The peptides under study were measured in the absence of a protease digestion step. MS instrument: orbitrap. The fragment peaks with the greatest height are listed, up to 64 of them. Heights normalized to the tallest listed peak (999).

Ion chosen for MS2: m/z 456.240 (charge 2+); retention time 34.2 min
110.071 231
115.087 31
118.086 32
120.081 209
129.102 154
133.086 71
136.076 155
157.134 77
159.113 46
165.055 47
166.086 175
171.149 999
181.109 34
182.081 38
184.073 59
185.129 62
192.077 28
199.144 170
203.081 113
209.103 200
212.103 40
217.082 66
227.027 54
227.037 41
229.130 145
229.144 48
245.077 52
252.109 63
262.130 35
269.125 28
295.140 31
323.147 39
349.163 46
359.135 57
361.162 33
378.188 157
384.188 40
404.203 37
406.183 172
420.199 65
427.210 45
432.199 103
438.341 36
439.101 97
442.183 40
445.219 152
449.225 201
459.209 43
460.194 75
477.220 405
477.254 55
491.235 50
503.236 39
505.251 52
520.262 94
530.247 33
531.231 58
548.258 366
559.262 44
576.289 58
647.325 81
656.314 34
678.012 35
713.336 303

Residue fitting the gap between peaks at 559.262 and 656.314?
They sit 97.052 apart, and that matches proline (P) (residue mass 97.053).

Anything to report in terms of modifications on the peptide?
Negative.

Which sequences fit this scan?
VVGPNHAAF
Chance of being right: 99%
Lower-ranked matches: none found

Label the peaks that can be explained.
a2 at 171.149; y7 at 713.336; immonium H at 110.071; immonium F at 120.081; y1 at 166.086; GPNH internal at 406.183; b2 at 199.144; y4 at 445.219; PNHA internal at 420.199; PNHAA internal at 491.235; PNH internal at 349.163; y4-H2O at 427.210; y5 at 559.262; NHA internal at 323.147; y6 at 656.314; GPN internal at 269.125

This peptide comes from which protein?
E3 ubiquitin-protein ligase UBR5 (UBR5, O95071), residues 52 to 60.

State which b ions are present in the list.
b2.